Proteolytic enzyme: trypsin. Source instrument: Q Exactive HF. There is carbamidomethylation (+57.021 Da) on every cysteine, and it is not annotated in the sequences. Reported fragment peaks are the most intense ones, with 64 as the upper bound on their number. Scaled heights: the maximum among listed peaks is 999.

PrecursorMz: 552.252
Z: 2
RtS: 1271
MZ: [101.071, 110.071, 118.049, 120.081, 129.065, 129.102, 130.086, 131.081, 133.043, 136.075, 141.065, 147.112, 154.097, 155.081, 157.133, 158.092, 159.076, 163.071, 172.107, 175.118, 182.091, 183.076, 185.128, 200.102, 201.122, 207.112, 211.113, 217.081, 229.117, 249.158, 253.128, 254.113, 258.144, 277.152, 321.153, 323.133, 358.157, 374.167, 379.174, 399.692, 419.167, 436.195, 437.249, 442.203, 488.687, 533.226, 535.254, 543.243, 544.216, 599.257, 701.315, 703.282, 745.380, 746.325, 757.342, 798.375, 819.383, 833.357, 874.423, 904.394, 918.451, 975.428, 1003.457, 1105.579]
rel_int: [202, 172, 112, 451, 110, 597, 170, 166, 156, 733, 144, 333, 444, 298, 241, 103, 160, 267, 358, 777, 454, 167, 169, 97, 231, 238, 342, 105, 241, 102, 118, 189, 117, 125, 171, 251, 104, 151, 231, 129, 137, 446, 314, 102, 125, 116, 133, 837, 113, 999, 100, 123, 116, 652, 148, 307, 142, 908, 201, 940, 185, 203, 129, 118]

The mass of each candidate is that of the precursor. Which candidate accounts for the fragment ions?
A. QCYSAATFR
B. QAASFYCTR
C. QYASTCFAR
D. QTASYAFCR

Pick B, QAASFYCTR.

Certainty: firm, 99%
Assignments:
m/z 101.071: a1
m/z 120.081: Imm-F
m/z 131.081: AS-CO internal
m/z 133.043: Imm-C(cam)
m/z 136.075: Imm-Y
m/z 141.065: AS-H2O internal
m/z 158.092: y1-NH3
m/z 159.076: AS internal
m/z 172.107: a2
m/z 175.118: y1
m/z 182.091: b2-H2O
m/z 183.076: b2-NH3
m/z 200.102: b2
m/z 253.128: b3-H2O
m/z 254.113: b3-NH3
m/z 419.167: y3-NH3
m/z 436.195: y3
m/z 543.243: precursor-H2O^2
m/z 599.257: y4
m/z 746.325: y5
m/z 833.357: y6
m/z 904.394: y7
m/z 975.428: y8